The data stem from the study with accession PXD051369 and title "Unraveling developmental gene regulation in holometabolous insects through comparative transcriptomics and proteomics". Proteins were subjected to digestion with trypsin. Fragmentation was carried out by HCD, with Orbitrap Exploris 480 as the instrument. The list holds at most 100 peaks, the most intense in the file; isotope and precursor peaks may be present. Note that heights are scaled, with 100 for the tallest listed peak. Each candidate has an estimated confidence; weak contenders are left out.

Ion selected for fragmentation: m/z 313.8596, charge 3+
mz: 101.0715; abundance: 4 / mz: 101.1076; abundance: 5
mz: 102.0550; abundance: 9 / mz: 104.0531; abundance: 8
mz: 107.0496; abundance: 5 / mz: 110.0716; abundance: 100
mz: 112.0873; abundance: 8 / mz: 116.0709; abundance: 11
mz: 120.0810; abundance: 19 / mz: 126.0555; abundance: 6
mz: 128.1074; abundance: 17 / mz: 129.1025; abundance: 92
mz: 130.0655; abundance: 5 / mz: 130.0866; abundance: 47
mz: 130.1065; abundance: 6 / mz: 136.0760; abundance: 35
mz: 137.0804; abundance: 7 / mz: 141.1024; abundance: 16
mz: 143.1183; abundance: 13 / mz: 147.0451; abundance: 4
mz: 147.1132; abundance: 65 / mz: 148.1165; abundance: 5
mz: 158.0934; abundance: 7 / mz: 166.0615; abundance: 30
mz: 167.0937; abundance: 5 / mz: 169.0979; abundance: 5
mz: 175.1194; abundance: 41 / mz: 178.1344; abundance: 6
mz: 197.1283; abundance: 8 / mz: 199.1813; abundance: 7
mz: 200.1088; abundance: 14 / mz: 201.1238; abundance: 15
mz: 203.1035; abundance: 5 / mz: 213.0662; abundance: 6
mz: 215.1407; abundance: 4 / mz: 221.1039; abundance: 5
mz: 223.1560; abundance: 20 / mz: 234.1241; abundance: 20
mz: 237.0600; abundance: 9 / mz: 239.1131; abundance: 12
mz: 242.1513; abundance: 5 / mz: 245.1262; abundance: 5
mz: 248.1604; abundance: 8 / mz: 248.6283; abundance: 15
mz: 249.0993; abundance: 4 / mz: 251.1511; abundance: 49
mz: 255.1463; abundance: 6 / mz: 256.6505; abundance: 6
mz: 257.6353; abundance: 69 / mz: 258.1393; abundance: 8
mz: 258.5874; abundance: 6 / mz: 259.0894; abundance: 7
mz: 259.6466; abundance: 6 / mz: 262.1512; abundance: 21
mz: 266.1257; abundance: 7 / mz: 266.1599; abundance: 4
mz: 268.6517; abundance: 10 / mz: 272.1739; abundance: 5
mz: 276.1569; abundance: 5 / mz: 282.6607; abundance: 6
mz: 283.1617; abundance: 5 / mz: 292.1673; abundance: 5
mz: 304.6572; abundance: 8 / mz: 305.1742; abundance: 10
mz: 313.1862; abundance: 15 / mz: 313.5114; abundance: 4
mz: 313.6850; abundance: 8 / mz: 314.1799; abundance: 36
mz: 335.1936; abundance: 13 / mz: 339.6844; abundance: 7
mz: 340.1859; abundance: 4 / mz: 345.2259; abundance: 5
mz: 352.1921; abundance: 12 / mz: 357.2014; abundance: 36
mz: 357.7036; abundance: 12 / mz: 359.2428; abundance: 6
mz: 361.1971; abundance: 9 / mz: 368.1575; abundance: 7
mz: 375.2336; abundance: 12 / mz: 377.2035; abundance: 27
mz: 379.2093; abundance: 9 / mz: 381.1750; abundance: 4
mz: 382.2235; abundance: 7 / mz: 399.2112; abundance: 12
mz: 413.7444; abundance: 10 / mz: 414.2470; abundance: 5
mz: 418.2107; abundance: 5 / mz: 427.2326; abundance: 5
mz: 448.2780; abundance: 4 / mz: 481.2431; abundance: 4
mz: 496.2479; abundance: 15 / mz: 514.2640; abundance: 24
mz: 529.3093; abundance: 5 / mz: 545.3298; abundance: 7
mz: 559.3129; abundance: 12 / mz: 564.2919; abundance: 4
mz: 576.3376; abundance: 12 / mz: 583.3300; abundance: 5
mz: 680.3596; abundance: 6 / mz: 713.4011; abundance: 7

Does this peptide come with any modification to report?
Negative.

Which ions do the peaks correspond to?
y1	147.1132
y2	248.1604
y3	335.1936
y4	448.2780
y5	576.3376
y6	713.4011
y6++	357.2014
y7++	413.7444
y1-H2O	129.1025
y1-NH3	130.0866
y2-NH3++	116.0709
y5-NH3	559.3129
a2	199.1813
LHQ internal	379.2093
imm. Q	101.0715
imm. K	101.1076
imm. H	110.0716
y1-H2O isotope	130.1065
y1 isotope	148.1165
y6++ isotope	357.7036
y7++ isotope	414.2470

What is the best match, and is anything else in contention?
1. ILHQISTK [99%]